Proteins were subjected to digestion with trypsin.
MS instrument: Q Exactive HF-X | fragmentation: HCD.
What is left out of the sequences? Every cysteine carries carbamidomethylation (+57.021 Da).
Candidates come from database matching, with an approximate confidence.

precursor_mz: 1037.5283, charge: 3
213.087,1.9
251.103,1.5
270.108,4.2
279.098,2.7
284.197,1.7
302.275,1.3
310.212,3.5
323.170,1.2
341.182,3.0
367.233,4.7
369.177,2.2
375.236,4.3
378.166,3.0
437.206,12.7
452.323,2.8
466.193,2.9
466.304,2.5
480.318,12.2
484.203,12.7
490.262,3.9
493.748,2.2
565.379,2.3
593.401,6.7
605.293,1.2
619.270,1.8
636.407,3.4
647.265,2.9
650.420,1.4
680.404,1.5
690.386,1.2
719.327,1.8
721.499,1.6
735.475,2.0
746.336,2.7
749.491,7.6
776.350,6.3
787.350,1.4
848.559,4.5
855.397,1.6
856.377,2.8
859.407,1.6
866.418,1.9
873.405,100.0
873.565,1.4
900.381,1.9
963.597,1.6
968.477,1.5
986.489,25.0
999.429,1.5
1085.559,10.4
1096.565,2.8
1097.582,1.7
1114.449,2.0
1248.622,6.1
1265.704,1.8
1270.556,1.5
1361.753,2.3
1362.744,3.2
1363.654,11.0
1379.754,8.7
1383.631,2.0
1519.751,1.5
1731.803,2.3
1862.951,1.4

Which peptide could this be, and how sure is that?
* LGIPVIGVVDTNSNPDGVDYVIPGNDDSIR, probability 99%

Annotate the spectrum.
375.236,y_3
490.262,y_4
605.293,y_5
719.327,y_6
776.350,y_7
873.405,y_8
437.206,y_8^2
986.489,y_9
493.748,y_9^2
1085.559,y_10
1248.622,y_11
1363.654,y_12
1519.751,y_14
1731.803,y_16
866.418,y_16^2
284.197,b_3
480.318,b_5
593.401,b_6
650.420,b_7
749.491,b_8
848.559,b_9
963.597,b_10
1265.704,b_13
1379.754,b_14
1862.951,b_19
855.397,y_8-H2O
856.377,y_8-NH3
968.477,y_9-H2O
1361.753,b_14-H2O
452.323,a_5
721.499,a_8
213.087,int. PD
251.103,int. DY-CO
270.108,int. PDG
279.098,int. DY
310.212,int. IPV
367.233,int. GIPV
369.177,int. PDGV
378.166,int. VDY
466.304,int. PVIGV
484.203,int. PDGVD
647.265,int. PDGVDY
1362.744,b_14-H2O iso1

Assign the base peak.
m/z 873.405: y_8, the last 8 residues (PGNDDSIR), charge 1+.

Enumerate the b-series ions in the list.
b3, b5, b6, b7, b8, b9, b10, b13, b14 and b19.